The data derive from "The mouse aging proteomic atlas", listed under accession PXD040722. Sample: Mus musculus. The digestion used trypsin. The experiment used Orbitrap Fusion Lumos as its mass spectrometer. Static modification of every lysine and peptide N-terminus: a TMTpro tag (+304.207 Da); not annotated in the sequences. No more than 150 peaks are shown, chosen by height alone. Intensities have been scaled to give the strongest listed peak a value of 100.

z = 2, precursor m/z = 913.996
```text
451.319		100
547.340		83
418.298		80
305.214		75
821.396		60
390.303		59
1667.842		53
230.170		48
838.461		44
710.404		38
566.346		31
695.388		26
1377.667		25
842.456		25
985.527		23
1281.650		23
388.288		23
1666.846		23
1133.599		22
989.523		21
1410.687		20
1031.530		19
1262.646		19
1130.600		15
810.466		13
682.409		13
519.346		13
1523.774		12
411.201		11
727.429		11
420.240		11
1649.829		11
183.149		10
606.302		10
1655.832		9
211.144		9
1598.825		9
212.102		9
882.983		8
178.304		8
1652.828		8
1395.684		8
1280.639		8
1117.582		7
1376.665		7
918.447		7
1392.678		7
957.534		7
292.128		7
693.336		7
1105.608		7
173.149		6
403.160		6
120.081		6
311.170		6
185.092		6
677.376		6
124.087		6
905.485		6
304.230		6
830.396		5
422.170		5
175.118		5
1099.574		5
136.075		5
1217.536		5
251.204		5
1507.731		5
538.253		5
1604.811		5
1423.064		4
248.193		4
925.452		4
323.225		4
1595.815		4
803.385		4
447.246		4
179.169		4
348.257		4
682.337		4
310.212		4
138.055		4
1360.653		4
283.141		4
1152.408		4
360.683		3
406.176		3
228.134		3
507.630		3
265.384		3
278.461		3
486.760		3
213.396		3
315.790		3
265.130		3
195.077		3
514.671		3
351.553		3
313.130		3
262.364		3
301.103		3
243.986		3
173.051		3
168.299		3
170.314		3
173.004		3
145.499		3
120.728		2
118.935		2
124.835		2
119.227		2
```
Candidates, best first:
1) IEYQFFEDK (very high, 99%)
PTMs: only the fixed ones
Elemental formula: C74[13C]14H129N13[15N]4O24
Calculated mass: 1825.9747 Da
Bonds covered: 8 of 8
Species: Mus musculus
Precursor neutral mass: 1825.977 Da
Order not shown by the fragments: none
Fragment matches: y1 at 451.319, b2 at 547.340, b1 at 418.298, tag ion at 305.214, a1 at 390.303, b4 at 838.461, b3 at 710.404, y2 at 566.346, y3 at 695.388, y4 at 842.456, b5 at 985.527, y5 at 989.523, y7-H2O at 1262.646, a4 at 810.466, a3 at 682.409, a2 at 519.346, y7 at 1280.639, y6 at 1117.582, b8 at 1376.665, a5 at 957.534, YQ internal at 292.128, imm. F at 120.081, y3-H2O at 677.376, p-NH3(2+) at 905.485, y6-H2O at 1099.574, imm. Y at 136.075